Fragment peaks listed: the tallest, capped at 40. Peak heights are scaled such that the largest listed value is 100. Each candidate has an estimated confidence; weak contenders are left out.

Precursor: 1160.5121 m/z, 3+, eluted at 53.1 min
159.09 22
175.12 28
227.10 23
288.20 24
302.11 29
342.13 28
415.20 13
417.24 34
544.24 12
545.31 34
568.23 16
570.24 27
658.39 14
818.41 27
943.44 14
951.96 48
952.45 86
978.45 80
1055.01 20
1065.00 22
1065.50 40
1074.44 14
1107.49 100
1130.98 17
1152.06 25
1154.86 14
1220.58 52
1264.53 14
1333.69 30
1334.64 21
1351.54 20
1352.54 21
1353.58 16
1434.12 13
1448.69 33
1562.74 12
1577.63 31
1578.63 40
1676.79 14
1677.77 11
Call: WDLEAC(+57.02)KSNC(+57.02)SPEPEDIDLLEC(+57.02)C(+57.02)LQELR
Confidence: high, 99%
Alternative assignments: nothing close
Mods: carbamidomethylation on C6, carbamidomethylation on C10, carbamidomethylation on C22 and carbamidomethylation on C23
Monoisotopic mass: 3478.5149 Da
Explained intensity: 82%
Bonds covered: 16 of 27
Precursor neutral mass: 3478.514 Da
Fragment matches:
159.09 22 Imm-W
175.12 28 y1
227.10 23 internal PE
288.20 24 y2
302.11 29 b2
342.13 28 internal PED
415.20 13 b3
417.24 34 y3
544.24 12 b4
545.31 34 y4
568.23 16 internal PEPED
570.24 27 internal PEDID
658.39 14 y5
818.41 27 y6
943.44 14 y15-NH3 2+
951.96 48 y15 2+
952.45 86 y15 2+ 13C
978.45 80 y7
1055.01 20 unassigned
1065.00 22 y17 2+
1065.50 40 y17 2+ 13C
1074.44 14 unassigned
1107.49 100 y8
1130.98 17 unassigned
1152.06 25 unassigned
1154.86 14 unassigned
1220.58 52 y9
1264.53 14 unassigned
1333.69 30 unassigned
1334.64 21 unassigned
1351.54 20 b11
1352.54 21 b11 13C
1353.58 16 unassigned
1434.12 13 unassigned
1448.69 33 y11
1562.74 12 unassigned
1577.63 31 b13
1578.63 40 b13 13C
1676.79 14 y13
1677.77 11 unassigned

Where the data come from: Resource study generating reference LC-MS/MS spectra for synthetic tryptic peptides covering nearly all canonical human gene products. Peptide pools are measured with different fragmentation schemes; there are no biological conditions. Recorded for this sample: run type: standard. Fragmentation mode: HCD. The peptides are synthetic standards.